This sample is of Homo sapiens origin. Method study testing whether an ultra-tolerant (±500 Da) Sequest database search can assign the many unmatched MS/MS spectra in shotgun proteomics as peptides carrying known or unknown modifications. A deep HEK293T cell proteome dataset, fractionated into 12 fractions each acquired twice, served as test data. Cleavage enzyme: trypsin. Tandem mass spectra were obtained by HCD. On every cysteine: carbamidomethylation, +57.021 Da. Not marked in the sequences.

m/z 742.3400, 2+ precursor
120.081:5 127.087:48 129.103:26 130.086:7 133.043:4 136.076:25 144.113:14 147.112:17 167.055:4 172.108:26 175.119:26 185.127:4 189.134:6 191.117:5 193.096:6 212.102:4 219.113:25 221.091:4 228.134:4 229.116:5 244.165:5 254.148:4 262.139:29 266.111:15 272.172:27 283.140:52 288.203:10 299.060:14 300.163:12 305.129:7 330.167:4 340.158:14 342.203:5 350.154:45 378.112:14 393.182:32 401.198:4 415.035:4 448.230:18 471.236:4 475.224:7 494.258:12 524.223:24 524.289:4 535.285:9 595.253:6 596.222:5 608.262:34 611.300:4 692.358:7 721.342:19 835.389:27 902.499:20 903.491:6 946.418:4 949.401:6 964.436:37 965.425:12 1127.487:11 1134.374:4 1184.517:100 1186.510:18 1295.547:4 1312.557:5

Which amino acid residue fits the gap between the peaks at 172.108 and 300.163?
Difference 128.055, in line with glutamine (Q) (residue mass 128.059).

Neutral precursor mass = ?
1482.665 Da [(m/z − 1.00728) × 2].

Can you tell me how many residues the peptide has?
Its length is 11 residues.

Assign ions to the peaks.
m/z 133.043: immonium C(cam)
m/z 136.076: immonium Y
m/z 144.113: a1+
m/z 172.108: b1+
m/z 175.119: y1+
m/z 193.096: internal-GY-CO
m/z 221.091: internal-GY
m/z 228.134: internal-NL
m/z 272.172: a2+
m/z 283.140: b2-NH3+
m/z 288.203: y2+
m/z 300.163: b2+
m/z 340.158: b3-NH3+
m/z 448.230: y3+
m/z 608.262: y4+
m/z 721.342: y5+
m/z 835.389: y6+
m/z 946.418: y7-H2O+
m/z 964.436: y7+
m/z 1127.487: y8+
m/z 1184.517: y9+
m/z 1295.547: y10-NH3+
m/z 1312.557: y10+

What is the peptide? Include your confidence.
(carb)-KQGYENLCCLR [99%]

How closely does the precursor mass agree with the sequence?
The computed m/z is 742.3427; the error is therefore -3.6 ppm.

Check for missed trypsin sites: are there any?
After K1; 1 in total.

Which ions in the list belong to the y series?
y1, y2, y3, y4, y5, y6, y7, y8, y9 and y10.

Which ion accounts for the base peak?
m/z 1184.517 corresponds to y9+, i.e. the last 9 residues (GYENLCCLR), charge 1+.